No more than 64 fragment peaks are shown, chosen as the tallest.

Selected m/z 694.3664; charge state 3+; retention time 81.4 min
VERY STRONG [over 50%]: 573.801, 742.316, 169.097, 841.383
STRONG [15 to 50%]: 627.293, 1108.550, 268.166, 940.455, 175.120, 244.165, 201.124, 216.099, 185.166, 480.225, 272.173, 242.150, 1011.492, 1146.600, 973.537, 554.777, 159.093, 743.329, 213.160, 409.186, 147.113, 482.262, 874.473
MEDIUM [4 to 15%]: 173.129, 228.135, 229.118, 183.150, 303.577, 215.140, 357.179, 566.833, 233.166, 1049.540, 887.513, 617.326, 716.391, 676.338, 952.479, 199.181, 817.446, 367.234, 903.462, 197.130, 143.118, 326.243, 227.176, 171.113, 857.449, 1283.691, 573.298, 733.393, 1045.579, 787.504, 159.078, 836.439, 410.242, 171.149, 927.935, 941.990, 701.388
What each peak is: 175.120 y1+ +R, 409.186 y3+ +AM(+31.99), 480.225 y4+ +A, 627.293 y5+ +F, 742.316 y6+ +D, 841.383 y7+ +V, 940.455 y8+ +V, 1011.492 y9+ +A, 1108.550 y10+ +P, 554.777 y10++, 213.160 b2+ +VI, 326.243 b3+ +L, 716.391 b6+ +QDF, 817.446 b7+ +T, 874.473 b8+ +G, 973.537 b9+ +V, 857.449 b8-NH3+, 185.166 a2+, 268.166 int(VPA), 357.179 int(LQD), 367.234 int(VPAV), 482.262 int(PAVVD)
Sequence: VILQDFTGVPAVVDFAAM(+31.99)R (confidence 90%)
Calculated monoisotopic mass: 2080.0663 Da
Intensity explained: 45%
Cleavages seen: 14 of 18
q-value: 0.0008
Neutral mass: 2080.077 Da
Stretches of unproven order: V1-I2, Q4-F6, A17-M18

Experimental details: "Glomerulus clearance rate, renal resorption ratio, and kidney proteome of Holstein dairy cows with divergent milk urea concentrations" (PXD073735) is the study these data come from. The origin of the sample is Bos taurus. Conditions of this sample: strain: German Holstein; material: kidney cortex and medulla; medium: total mixed ration, 15% crude protein. Protease for the digest: trypsin. Acquisition instrument: Q Exactive HF.